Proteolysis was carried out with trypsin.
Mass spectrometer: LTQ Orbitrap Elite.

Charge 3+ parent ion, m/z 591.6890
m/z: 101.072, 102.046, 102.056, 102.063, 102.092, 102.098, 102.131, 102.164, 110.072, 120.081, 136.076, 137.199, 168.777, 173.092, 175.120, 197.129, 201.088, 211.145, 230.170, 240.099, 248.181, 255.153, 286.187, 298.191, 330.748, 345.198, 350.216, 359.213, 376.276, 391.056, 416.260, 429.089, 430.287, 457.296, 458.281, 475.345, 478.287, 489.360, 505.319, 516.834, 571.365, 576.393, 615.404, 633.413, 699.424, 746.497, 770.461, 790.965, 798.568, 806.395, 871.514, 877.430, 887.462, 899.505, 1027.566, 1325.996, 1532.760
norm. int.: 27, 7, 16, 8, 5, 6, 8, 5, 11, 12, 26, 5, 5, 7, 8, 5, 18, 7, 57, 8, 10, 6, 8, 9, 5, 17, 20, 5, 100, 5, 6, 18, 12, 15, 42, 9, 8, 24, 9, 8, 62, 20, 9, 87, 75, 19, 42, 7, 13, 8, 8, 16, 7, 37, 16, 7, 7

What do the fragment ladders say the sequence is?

The 3+ precursor at m/z 591.6890 corresponds to a neutral mass of 1772.045 Da.

y series, read from the C-terminus, starting from water plus a proton (19.018):
y1 376.276: +357.258 = K(+229.16)
y2 489.360: +113.084 = L/I
y3 576.393: +87.033 = S
y4 633.413: +57.020 = G
y5 746.497: +113.084 = L/I
Step from the last y ion to MH+: 1026.56 = unidentified residues

b ladder from the N-terminus, baseline proton = 1.007:
b1 345.198: +344.191 = D with the terminal +229.16
b2 458.281: +113.083 = L/I
b3 571.365: +113.084 = L/I
b4 699.424: +128.059 = Q
b5 770.461: +71.037 = A
b6 899.505: +129.044 = E
b7 1027.566: +128.061 = Q

Peptide matched to the spectrum: (+229.16)-DLLQAEQLGSLK(+229.16), computed mass 1772.045 Da. The steps do not tell L from I, so the letters chosen there are not shown by the ladders.

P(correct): 0.99
Ion assignments: 376.276: y(1), 633.413: y(4), 699.424: b(4), 571.365: b(3), 230.170: tag ion, 770.461: b(5), 458.281: b(2), 899.505: b(6), 101.072: Imm-Q, 489.360: y(2), 576.393: y(3), 746.497: y(5), 201.088: internal AE, 345.198: b(1), 102.056: Imm-E, 1027.566: b(7), 430.287: a(2), 615.404: y(4)-18, 871.514: a(6), 173.092: internal AE-28